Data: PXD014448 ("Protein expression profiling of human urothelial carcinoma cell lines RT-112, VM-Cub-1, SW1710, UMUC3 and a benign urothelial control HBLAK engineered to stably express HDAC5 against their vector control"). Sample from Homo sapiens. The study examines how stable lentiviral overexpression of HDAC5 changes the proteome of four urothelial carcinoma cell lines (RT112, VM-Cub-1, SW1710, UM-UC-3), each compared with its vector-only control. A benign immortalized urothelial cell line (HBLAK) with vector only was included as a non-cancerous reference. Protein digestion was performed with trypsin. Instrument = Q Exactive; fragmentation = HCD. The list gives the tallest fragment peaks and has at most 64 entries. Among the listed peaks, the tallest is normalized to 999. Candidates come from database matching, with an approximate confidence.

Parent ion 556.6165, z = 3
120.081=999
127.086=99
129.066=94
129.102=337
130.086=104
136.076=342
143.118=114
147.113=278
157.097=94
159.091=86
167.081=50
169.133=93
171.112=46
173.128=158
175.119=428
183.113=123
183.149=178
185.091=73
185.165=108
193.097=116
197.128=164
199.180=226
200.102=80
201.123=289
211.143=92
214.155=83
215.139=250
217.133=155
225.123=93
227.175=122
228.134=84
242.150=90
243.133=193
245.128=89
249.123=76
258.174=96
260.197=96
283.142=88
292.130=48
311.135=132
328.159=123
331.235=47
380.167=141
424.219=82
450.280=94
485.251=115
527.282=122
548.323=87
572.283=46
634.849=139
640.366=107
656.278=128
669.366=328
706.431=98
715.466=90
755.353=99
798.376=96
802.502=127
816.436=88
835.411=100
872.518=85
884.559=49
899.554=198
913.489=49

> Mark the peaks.
imm. F (120.081), imm. Y (136.076), y1+ (175.119), y3++ (243.133), b3+ (380.167), y3+ (485.251), b5+ (656.278), y5+ (669.366), b6+ (755.353), y6+ (816.436), y7+ (913.489)

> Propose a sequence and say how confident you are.
NQHFEVPFIAFYR
Conf.: 99%
Close rivals: none found
Probably mixed in: QAQIEVVPSASALIIK/3 at m/z 556.33, with y1+ (147.113), b2+ (200.102), y2+ (260.197), b3+ (328.159), y7+ (715.466), y8+ (802.502), y9+ (899.554)